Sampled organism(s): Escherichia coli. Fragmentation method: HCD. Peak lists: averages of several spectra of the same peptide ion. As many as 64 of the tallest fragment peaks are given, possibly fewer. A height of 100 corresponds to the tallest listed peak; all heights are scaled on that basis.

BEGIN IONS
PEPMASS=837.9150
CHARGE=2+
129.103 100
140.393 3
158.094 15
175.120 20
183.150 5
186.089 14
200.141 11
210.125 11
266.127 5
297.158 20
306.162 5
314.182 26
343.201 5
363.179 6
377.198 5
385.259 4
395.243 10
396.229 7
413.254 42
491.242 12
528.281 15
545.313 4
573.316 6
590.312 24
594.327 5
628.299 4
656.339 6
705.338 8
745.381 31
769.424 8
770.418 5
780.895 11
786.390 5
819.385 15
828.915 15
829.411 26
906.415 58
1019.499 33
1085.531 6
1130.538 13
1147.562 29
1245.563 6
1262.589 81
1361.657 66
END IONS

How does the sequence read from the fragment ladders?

With a charge of 2+, the precursor at m/z 837.9150 amounts to 1673.815 Da as a neutral molecule.

y series from the C-terminal end, starting value H2O + H+ (19.018):
y1 175.120: +156.102 = R
y2 306.162: +131.042 = M
y3 377.198: +71.036 = A
y4 491.242: +114.044 = N
y5 590.312: +99.070 = V
y6 705.338: +115.026 = D
y7 819.385: +114.047 = N
y8 906.415: +87.030 = S
y9 1019.499: +113.084 = L/I
y10 1147.562: +128.063 = Q
y11 1262.589: +115.027 = D
y12 1361.657: +99.068 = V
What remains between the final y ion and the whole peptide (MH+)? 313.17 = an unresolved gap

The b series is read from the N-terminus and starts from a proton (1.007):
b2 186.089: +185.082 = a gap that could be A + N, or G + Q
b3 314.182: +128.093 = K
b4 413.254: +99.072 = V
b5 528.281: +115.027 = D
b6 656.339: +128.058 = Q
b7 769.424: +113.085 = L/I
b ion 1085.531: +316.107 = an unresolved gap

What the steps support is [185.082]KVDQLSNDVNAMR; they leave the rest open. L stands for leucine or isoleucine, which have the same mass.

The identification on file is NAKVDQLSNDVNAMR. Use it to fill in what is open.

NA accounts for the 185.082 gap (calc. 185.080).
Total: 1673.816 Da calculated, 1673.815 Da from the precursor.

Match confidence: 0.99
Assignments: 158.094 is a2, 175.120 is y1, 186.089 is b2, 200.141 is int AK, 297.158 is b3-NH3, 306.162 is y2, 314.182 is b3, 343.201 is int KVD, 377.198 is y3, 385.259 is a4, 395.243 is b4-H2O, 396.229 is b4-NH3, 413.254 is b4, 491.242 is y4, 528.281 is b5, 590.312 is y5, 656.339 is b6, 705.338 is y6, 745.381 is y13++, 769.424 is b7, 770.418 is b7 isotope, 780.895 is y14++, 819.385 is y7, 828.915 is precursor-H2O++, 829.411 is precursor-NH3++, 906.415 is y8, 1019.499 is y9, 1085.531 is b10, 1130.538 is y10-NH3, 1147.562 is y10, 1245.563 is y11-NH3, 1262.589 is y11, 1361.657 is y12